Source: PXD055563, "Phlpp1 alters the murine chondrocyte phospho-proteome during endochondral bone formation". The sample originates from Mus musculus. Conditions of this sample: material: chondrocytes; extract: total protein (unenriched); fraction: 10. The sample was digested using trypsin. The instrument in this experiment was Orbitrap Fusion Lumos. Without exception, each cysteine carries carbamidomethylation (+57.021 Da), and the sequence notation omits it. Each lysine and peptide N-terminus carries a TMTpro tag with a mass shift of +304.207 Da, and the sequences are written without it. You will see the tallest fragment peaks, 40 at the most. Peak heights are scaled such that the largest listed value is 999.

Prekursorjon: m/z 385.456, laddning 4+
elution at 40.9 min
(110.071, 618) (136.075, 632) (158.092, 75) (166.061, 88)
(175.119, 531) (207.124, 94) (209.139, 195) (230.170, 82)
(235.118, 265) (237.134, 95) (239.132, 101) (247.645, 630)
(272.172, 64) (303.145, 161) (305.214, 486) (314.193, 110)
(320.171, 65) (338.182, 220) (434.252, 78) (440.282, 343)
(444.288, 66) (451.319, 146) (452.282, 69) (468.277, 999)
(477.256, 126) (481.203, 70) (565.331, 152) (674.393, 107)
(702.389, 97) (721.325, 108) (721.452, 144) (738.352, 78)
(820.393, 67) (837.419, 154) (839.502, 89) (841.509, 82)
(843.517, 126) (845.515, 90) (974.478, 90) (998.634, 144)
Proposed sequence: YPHVEDYRR
Match confidence: very strong
Monoisotopic mass: 1537.7962 Da
Intensity explained: 79%
Bonds covered: 6 of 8
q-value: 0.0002
Protein match: Proteasome activator complex subunit 3 (Psme3, P61290)
Protein's organism: Mus musculus
Precursor neutral mass: 1537.795 Da
Peak labels:
immonium H	110.071
immonium Y	136.075
y1-NH3	158.092
y1	175.119
internal PH-CO	207.124
internal HV-CO	209.139
internal PH	235.118
internal HV	237.134
y3-NH3++	239.132
y3++	247.645
tag ion	305.214
y2-NH3	314.193
internal YR	320.171
a1	440.282
b1	468.277
y3-NH3	477.256
internal HVED	481.203
b2	565.331
a3	674.393
b3	702.389
y5-NH3	721.325
y5	738.352
y6-NH3	820.393
y6	837.419
y7	974.478